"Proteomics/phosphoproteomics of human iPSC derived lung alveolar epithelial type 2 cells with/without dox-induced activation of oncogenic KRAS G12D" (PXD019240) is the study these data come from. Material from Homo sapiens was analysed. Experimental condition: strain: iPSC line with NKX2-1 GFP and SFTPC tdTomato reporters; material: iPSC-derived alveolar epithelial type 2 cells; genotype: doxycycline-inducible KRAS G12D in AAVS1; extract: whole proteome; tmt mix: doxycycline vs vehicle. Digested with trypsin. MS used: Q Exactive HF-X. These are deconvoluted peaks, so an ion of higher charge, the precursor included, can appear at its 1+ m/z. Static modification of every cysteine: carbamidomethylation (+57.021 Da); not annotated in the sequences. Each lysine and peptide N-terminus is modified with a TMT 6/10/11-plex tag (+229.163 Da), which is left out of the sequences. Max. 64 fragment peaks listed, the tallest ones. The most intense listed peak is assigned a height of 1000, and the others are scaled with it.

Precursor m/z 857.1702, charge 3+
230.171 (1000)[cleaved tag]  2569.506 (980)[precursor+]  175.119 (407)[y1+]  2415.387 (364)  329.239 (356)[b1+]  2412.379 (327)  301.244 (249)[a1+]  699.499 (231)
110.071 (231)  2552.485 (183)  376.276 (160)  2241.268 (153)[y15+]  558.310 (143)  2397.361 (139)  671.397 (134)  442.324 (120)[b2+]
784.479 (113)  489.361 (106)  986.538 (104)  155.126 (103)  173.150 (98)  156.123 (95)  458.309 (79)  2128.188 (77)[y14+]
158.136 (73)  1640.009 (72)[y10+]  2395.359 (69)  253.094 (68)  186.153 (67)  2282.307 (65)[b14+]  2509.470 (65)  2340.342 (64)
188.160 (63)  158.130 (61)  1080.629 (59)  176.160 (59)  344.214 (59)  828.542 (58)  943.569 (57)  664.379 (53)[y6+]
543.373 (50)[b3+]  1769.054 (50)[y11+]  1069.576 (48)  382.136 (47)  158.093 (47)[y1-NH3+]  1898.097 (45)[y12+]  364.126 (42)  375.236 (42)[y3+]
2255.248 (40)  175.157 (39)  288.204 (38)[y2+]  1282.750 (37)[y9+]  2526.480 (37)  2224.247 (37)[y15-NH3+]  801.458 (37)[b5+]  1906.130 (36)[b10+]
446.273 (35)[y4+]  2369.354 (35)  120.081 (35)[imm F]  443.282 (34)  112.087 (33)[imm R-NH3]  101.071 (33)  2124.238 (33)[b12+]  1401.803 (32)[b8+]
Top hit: VITEEEKNFKAFASLR - 99%
Calculated mass: 2568.4884 Da
Explained intensity: 52%
Backbone bonds with an ion: 13 of 15
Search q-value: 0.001
Protein match: Large ribosomal subunit protein eL13 (RPL13, P26373)
Residues: 168-183
Taxon: Homo sapiens
Measured neutral mass: 2568.489 Da
Order not fixed by the main ion series: F9-K10, A11-F12